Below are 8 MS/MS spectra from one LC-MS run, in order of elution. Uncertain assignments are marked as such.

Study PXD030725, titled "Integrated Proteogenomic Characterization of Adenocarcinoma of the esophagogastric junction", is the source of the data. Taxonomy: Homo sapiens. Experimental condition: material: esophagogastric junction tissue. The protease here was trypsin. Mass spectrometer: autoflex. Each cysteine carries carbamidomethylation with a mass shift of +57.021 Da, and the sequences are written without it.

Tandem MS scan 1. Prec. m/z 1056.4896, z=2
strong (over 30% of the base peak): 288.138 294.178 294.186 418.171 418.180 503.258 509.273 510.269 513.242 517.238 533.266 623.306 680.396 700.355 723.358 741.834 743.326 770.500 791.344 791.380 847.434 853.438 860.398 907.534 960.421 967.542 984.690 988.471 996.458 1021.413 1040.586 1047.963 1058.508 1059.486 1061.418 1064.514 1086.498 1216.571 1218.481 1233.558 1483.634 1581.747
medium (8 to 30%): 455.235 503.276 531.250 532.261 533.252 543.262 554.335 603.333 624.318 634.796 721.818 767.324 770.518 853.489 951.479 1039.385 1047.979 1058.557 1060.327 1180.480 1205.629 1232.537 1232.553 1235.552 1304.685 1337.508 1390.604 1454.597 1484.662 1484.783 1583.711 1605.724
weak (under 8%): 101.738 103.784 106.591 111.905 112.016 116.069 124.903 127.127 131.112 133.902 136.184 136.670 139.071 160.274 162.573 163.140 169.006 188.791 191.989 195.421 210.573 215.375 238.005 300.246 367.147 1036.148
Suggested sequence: ASQMIVSYDEHEVNNTFK, 95%
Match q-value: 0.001
Fragment annotation:
mz,ion
294.178,y2
509.273,y4
623.306,y5
988.471,y8
1232.553,y10
741.834,y12^2
1581.747,y13
418.180,b4
531.250,b5
1390.604,b12
513.242,b5-H2O
1047.979,parent-NH3^2

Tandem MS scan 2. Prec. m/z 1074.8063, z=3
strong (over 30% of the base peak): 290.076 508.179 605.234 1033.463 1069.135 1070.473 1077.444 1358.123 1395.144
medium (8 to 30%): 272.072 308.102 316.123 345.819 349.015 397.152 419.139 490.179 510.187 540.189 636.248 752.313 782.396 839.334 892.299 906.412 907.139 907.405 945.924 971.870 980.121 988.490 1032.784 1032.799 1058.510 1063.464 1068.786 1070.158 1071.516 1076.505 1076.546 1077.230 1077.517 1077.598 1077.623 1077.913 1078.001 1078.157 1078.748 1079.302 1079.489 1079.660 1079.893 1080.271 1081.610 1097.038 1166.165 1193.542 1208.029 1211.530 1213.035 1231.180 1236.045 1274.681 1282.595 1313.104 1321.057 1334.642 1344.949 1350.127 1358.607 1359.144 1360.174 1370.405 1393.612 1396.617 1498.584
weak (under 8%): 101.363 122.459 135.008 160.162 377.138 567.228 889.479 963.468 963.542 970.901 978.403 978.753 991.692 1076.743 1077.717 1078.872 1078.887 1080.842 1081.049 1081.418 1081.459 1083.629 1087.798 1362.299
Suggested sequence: ECFAPFSGGSFFEHEGRPLCENHFHAR, 90%
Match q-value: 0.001
Fragment annotation:
mz,ion
1070.473,y8
1236.045,y21^2
1358.123,y23^2
1393.612,y24^2
290.076,b2
508.179,b4
605.234,b5
752.313,b6
839.334,b7
272.072,b2-H2O
419.139,b3-H2O
490.179,b4-H2O
1068.786,parent-H2O^3
1069.135,parent-NH3^3

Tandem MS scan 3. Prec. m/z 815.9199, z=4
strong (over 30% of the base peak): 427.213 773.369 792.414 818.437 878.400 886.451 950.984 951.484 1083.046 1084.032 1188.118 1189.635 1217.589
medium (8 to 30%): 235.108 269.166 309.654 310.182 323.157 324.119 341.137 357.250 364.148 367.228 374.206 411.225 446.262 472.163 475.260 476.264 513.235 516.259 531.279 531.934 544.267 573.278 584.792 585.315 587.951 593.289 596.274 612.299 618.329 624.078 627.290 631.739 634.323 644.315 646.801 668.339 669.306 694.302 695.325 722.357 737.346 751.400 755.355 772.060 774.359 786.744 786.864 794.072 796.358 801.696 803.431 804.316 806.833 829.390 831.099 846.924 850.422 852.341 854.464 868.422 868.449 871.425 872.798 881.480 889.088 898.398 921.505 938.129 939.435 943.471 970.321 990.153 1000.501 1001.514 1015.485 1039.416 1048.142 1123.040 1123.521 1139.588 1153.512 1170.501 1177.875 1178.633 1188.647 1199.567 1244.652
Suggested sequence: LEATETQLPIYTPLTHHGELTGHFQGEIK, 90%
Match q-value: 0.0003
Fragment annotation:
mz,ion
446.262,y4
950.984,y17^2
634.323,y17^3
1001.514,y18^2
1083.046,y19^2
722.357,y19^3
1139.588,y20^2
1188.118,y21^2
792.414,y21^3
1244.652,y22^2
872.798,y23^3
544.267,b5
773.369,b7
886.451,b8
668.339,b18^3
627.290,b6-H2O
755.355,b7-H2O
868.449,b8-H2O
374.206,internal-PIY

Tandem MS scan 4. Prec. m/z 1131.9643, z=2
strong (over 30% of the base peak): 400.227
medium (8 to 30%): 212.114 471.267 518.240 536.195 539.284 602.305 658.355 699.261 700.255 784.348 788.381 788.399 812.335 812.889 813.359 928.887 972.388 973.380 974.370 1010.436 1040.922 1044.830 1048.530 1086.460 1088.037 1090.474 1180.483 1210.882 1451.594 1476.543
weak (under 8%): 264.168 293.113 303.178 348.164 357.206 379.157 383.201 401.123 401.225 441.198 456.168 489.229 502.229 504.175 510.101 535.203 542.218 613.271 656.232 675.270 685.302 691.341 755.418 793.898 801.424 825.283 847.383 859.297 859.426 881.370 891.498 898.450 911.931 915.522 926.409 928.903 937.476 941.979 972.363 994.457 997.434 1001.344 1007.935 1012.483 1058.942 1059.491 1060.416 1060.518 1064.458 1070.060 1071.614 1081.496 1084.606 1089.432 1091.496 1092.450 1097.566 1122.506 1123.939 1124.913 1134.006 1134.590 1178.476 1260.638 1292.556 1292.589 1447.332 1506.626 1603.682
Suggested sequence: DAGYEYLCIDDCWMAPQR, 99%
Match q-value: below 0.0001
Fragment annotation:
mz,ion
303.178,y2
400.227,y3
471.267,y4
602.305,y5
788.381,y6
1178.476,y9
1451.594,y11
928.887,y14^2
1010.436,y15^2
536.195,b5
699.261,b6
812.335,b7
972.388,b8
383.201,y3-NH3
784.348,a7
502.229,internal-LCID
504.175,internal-CIDD

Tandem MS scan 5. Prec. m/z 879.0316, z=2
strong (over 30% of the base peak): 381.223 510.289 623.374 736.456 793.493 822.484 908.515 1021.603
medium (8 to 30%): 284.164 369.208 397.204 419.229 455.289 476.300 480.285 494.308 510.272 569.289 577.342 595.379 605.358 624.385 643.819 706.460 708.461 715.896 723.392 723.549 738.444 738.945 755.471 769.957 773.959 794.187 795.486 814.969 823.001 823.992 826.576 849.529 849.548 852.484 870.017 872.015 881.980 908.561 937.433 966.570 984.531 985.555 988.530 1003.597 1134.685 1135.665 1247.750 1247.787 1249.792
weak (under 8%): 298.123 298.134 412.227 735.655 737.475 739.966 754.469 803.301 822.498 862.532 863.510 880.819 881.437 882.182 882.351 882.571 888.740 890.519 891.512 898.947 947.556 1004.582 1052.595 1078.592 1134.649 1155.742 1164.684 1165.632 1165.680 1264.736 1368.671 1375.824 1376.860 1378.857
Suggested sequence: IPAEVLILNSIVLPHK selected as M+1, 35%; alternatively RPLESKPVNILVYTK, 30%
The fragments do not clearly separate these candidates.
Fragment annotation (first sequence):
mz,ion
381.223,y3
494.308,y4
706.460,y6
793.493,y7
510.289,b5
623.374,b6
736.456,b7
849.548,b8
476.300,y4-H2O
1003.597,y9-NH3
605.358,b6-H2O
595.379,a6
708.461,a7
870.017,parent-NH3^2
397.204,internal-PAEV

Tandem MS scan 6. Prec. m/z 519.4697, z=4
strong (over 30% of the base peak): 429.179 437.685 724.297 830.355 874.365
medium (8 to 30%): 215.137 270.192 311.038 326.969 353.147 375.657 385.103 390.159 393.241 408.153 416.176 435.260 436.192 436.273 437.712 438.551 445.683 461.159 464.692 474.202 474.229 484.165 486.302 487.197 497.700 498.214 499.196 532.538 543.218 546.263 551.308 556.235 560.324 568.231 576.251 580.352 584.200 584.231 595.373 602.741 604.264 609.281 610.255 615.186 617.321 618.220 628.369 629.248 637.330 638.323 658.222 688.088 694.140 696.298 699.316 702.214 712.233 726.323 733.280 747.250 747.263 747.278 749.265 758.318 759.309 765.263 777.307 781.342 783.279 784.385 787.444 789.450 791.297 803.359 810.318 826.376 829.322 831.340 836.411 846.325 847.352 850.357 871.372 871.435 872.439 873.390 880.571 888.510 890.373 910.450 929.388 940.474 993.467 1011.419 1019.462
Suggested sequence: RHEDGEFWM(ox)SFSDFLR, 85%
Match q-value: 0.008
Fragment annotation:
mz,ion
637.330,y5
784.385,y6
871.435,y7
724.297,b6
871.372,b7
436.192,b7^2
353.147,b8^3
602.741,b9^2
270.192,y2-H2O
872.439,y7 isotope

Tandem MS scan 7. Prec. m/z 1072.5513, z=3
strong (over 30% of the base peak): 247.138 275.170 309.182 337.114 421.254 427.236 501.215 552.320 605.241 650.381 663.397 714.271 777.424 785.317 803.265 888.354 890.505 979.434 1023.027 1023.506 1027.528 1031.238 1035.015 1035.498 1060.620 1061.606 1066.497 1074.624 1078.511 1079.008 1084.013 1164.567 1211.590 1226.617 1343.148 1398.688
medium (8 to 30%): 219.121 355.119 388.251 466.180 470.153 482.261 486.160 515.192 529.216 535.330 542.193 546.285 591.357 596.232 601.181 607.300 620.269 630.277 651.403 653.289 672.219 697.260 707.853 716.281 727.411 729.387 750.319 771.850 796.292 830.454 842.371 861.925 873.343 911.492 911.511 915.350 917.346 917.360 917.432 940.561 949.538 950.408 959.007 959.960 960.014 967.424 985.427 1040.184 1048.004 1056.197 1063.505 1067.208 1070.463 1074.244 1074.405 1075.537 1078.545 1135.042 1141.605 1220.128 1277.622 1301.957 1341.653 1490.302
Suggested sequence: VHAILQDLGLSPGASDVELVQHVCAAVCTR, 90%
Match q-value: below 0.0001
Fragment annotation:
mz,ion
1035.015,y19^2
1078.511,y20^2
1135.042,y21^2
1220.128,y23^2
1277.622,y24^2
1341.653,y25^2
421.254,b4
777.424,b7
890.505,b8
1060.620,b10
1211.590,y23-NH3^2
219.121,b2-H2O
1079.008,y20^2 isotope

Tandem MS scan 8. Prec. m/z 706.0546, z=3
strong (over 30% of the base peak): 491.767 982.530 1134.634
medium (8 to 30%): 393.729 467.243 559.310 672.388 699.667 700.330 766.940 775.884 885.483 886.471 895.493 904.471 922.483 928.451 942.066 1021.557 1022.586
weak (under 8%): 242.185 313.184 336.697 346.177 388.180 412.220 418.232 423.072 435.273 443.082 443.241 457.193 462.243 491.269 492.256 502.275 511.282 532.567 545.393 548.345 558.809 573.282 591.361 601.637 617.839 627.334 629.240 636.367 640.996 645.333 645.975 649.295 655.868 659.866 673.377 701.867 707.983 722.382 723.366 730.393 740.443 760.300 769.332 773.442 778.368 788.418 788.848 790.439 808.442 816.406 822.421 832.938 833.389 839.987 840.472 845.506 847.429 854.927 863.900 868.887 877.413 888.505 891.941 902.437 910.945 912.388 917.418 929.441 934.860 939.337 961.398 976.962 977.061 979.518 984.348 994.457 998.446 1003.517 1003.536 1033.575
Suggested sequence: KTDTLLYSVLPPSVANELR, 90%
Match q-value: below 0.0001
Fragment annotation:
mz,ion
788.418,y7
885.483,y8
443.241,y8^2
982.530,y9
491.767,y9^2
559.310,b5
672.388,b6
336.697,b6^2
418.232,b7^2
922.483,b8
1021.557,b9
511.282,b9^2
1134.634,b10
904.471,b8-H2O
1003.536,b9-H2O
502.275,b9-H2O^2
558.809,b10-H2O^2
655.868,b12-H2O^2